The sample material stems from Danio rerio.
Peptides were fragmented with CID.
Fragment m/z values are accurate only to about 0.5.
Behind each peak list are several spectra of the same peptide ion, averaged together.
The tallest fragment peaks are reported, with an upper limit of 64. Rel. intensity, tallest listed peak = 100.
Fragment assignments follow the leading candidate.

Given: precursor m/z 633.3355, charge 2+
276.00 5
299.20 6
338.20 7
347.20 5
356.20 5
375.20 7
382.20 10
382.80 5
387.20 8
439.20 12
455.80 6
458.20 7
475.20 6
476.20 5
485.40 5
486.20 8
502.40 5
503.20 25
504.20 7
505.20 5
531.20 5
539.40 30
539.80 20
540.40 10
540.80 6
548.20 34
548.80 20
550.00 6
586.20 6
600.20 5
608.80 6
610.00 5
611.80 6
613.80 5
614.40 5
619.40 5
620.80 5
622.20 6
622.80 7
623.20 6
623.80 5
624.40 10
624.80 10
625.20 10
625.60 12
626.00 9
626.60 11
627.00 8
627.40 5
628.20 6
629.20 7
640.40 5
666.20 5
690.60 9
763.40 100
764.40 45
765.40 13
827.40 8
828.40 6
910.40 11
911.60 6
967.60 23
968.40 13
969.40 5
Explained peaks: 439.20 is y3; 763.40 is y6; 382.20 is y6++; 910.40 is y7; 967.60 is y8; 548.20 is y9++; 299.20 is b3; 356.20 is b4; 503.20 is b5; 600.20 is b6; 827.40 is b8; 539.40 is y9-H2O++; 486.20 is b5-NH3; 624.40 is parent-H2O++; 504.20 is b5 isotope; 764.40 is y6 isotope; 911.60 is y7 isotope; 968.40 is y8 isotope
Top candidate: AVQGFPNLTYR - very high, 99%
Mods: none
Chemical formula: C58H88N16O16
Calculated monoisotopic mass: 1264.6564 Da
Explained intensity: 52%
Bond coverage: 6 of 10